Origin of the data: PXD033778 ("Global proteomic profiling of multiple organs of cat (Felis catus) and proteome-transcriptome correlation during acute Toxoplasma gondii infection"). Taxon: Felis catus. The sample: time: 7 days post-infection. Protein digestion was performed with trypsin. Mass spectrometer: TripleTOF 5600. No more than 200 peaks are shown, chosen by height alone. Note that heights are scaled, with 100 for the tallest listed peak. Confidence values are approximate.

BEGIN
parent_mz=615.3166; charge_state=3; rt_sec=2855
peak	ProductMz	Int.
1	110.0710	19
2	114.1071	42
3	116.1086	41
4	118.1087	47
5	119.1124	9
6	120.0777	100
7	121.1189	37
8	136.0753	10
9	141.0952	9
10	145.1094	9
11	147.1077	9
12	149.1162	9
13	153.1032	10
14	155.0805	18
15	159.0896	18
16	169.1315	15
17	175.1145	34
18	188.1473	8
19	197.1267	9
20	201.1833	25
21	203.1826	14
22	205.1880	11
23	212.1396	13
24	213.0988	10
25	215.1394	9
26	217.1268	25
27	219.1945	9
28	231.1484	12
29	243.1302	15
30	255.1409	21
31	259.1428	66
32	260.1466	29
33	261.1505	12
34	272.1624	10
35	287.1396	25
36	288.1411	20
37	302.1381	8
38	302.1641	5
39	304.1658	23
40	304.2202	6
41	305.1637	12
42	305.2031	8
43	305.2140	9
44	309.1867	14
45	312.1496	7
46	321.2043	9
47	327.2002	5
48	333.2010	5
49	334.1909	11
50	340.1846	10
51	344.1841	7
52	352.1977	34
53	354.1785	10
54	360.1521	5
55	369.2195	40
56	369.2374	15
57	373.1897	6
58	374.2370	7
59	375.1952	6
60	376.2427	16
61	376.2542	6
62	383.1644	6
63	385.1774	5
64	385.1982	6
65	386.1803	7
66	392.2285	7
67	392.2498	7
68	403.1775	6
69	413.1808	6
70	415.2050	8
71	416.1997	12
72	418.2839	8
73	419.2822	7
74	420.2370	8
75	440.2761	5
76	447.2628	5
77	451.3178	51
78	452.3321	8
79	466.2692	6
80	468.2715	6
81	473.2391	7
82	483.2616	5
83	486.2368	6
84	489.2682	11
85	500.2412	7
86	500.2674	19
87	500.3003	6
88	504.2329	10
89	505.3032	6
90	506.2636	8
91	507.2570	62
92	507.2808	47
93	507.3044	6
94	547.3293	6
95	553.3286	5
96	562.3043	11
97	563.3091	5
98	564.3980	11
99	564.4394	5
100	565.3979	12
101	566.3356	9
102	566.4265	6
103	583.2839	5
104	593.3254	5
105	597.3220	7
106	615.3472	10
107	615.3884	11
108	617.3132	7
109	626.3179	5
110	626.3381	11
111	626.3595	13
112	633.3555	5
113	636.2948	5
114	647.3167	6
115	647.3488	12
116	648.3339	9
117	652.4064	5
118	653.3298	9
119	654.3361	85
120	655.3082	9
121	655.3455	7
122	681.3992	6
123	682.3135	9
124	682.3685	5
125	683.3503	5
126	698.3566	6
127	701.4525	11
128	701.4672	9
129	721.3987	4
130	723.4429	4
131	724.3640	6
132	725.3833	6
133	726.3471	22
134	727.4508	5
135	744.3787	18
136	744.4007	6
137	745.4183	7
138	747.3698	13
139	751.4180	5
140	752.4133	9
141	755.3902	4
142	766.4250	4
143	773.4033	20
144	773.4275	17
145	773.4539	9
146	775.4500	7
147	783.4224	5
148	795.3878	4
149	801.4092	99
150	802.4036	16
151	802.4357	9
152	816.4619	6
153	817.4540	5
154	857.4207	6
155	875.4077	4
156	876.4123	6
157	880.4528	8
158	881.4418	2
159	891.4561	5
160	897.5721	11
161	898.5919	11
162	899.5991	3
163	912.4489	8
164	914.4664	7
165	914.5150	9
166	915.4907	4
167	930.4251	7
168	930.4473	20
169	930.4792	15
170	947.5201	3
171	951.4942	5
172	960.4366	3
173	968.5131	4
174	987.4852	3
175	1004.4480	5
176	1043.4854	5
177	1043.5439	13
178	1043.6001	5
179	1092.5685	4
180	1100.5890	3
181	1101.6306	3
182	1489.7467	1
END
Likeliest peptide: [iTRAQ8plex]-SDFFLEGPFMPPR
Confidence: 99%
Modifications: an iTRAQ 8-plex tag on the N-terminus
Formula: C80[13C]7H126N19[15N]O22S
Theoretical neutral mass: 1842.9281 Da
Explained intensity: 28%
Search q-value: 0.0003
Protein: Eukaryotic translation initiation factor 4 gamma 2 (EIF4G2, A0ABI7YNH9)
Taxon: Felis catus
Measured neutral mass: 1842.928 Da
What each peak is:
* 114.1071 = tag reporter
* 116.1086 = tag reporter
* 118.1087 = tag reporter
* 119.1124 = tag reporter
* 121.1189 = tag reporter
* 255.1409 = y2-NH3
* 305.2140 = cleaved tag
* 352.1977 = y3-NH3
* 369.2195 = y3
* 392.2498 = b1
* 489.2682 = b2-H2O
* 500.2674 = y4
* 507.2808 = b2
* 626.3381 = a3
* 654.3361 = b3
* 655.3455 = b3 13C
* 744.3787 = y6
* 801.4092 = b4
* 912.4489 = y8-H2O
* 930.4473 = y8
* 1043.5439 = b6